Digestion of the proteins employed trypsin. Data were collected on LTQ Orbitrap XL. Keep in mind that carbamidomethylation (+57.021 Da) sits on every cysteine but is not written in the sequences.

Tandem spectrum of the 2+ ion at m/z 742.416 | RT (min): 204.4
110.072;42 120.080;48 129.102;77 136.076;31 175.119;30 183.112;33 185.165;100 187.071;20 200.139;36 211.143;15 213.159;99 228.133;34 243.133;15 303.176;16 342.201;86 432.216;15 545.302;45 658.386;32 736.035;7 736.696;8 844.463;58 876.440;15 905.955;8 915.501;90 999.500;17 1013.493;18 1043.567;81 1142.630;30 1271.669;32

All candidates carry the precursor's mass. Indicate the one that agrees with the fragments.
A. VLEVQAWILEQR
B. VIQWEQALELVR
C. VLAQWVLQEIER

Candidate A: VLEVQAWILEQR. A count of matched b and y ions gives 12 for A, 3 for B and 3 for C.

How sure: confident
Annotated peaks: 185.165 a2, 213.159 b2, 915.501 y7, 342.201 b3, 1043.567 y8, 844.463 y6, 545.302 y4, 200.139 int. VQ-CO, 228.133 int. VQ, 1271.669 y10, 658.386 y5, 175.119 y1, 1142.630 y9, 303.176 y2, 432.216 y3, 243.133 int. LE